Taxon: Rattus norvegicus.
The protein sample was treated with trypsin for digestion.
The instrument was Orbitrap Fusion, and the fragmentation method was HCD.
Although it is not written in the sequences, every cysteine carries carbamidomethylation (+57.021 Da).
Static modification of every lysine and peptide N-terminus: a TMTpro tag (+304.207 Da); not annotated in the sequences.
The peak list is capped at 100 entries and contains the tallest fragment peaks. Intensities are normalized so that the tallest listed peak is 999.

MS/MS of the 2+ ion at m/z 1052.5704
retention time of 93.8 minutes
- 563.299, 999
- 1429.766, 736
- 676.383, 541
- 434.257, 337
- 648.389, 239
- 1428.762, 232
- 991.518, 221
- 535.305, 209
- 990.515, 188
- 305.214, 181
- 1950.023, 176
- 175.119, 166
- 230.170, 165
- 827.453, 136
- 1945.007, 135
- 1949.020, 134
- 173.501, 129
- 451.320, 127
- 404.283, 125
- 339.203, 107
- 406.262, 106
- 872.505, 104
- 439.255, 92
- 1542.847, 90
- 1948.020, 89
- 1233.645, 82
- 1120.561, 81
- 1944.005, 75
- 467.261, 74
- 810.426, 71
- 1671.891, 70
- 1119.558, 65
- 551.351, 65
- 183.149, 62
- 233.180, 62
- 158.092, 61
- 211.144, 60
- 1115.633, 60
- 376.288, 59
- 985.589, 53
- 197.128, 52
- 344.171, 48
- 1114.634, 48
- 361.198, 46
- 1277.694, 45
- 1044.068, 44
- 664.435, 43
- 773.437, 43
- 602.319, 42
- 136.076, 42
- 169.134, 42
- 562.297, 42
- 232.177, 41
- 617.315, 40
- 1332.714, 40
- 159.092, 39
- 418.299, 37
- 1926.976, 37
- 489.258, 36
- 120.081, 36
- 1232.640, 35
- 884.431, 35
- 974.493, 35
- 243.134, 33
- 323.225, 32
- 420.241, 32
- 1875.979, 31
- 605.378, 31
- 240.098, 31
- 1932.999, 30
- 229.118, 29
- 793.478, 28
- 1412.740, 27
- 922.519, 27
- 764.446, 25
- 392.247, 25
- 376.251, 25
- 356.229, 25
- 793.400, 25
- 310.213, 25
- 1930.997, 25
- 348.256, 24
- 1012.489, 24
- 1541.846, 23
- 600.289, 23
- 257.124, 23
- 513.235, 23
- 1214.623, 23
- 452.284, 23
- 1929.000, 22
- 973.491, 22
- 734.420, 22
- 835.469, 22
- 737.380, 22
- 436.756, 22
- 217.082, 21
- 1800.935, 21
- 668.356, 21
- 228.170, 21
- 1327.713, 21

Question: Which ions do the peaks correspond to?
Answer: {"175.119": "y1 +R", "361.198": "y2 +W", "489.258": "y3 +Q", "617.315": "y4 +Q", "827.453": "y6 +PL", "990.515": "y7 +Y", "1119.558": "y8 +E", "1232.640": "y9 +L", "1428.762": "y11 +PV", "1541.846": "y12 +I", "434.257": "b1 +E", "563.299": "b2 +E", "676.383": "b3 +I", "773.437": "b4 +P", "872.505": "b5 +V", "985.589": "b6 +L", "1114.634": "b7 +E", "1277.694": "b8 +Y", "158.092": "y1-NH3", "344.171": "y2-NH3", "600.289": "y4-NH3", "810.426": "y6-NH3", "973.491": "y7-NH3", "1214.623": "y9-H2O", "406.262": "a1", "535.305": "a2", "648.389": "a3", "1044.068": "precursor-NH3 2+", "169.134": "int. PV-CO", "183.149": "int. IP-CO", "197.128": "int. PV", "211.144": "int. IP", "243.134": "int. EI", "257.124": "int. QQ", "310.213": "int. IPV", "339.203": "int. PLQ", "439.255": "int. EIPV", "467.261": "int. PLQQ", "602.319": "int. PVLEY", "136.076": "immonium Y", "159.092": "immonium W", "305.214": "tag ion", "991.518": "y7 13C", "1115.633": "b7 13C", "1120.561": "y8 13C"}

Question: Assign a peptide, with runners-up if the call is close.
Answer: EEIPVLEYPLQQWR
Reliability: 0.99

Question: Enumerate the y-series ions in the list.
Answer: y1, y2, y3, y4, y6, y7, y8, y9, y11 and y12.